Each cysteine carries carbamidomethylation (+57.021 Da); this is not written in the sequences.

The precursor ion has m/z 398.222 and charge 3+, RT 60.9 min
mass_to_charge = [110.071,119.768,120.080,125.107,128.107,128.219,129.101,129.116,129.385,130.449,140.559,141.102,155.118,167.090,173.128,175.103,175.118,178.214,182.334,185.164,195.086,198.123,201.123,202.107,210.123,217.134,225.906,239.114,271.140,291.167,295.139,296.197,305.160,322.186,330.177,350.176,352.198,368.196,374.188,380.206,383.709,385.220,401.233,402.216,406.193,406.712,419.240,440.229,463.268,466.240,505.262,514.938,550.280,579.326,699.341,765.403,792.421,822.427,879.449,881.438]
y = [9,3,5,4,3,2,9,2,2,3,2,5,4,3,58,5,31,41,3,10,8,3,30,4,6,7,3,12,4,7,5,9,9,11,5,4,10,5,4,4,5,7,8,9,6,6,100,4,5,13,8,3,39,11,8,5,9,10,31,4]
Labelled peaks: imm F = 120.080 | a2 = 173.128 | y1 = 175.118 | b2 = 201.123 | y3 2+ = 210.123 | b3-H2O = 296.197 | y2-NH3 = 305.160 | y2 = 322.186 | internal SK(gg) = 330.177 | internal K(gg)M = 374.188 | b4 = 401.233 | y3-NH3 = 402.216 | y3 = 419.240 | y6 2+ = 440.229 | y4 = 550.280 | y5 = 792.421 | y6 = 879.449
Candidates:
- LSLSK(gg)MPFR | 0.99
PTMs: a diglycine remnant of ubiquitin on K5
Chemical formula: C53H89N15O14S
Cleavages seen: 7 of 8
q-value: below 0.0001
Source protein: Tubulin-specific chaperone D (TBCD, Q9BTW9)
Location: 687-695
Protein's organism: Homo sapiens
Precursor neutral mass: 1191.644 Da

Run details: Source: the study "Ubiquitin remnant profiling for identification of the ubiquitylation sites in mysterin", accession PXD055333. The sample material stems from Homo sapiens. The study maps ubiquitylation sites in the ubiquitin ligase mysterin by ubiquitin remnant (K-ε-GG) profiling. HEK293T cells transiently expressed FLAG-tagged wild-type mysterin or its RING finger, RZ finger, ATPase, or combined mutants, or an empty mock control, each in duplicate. The enzyme used for digestion was trypsin. MS2 spectra: HCD, acquired on Orbitrap Fusion Lumos.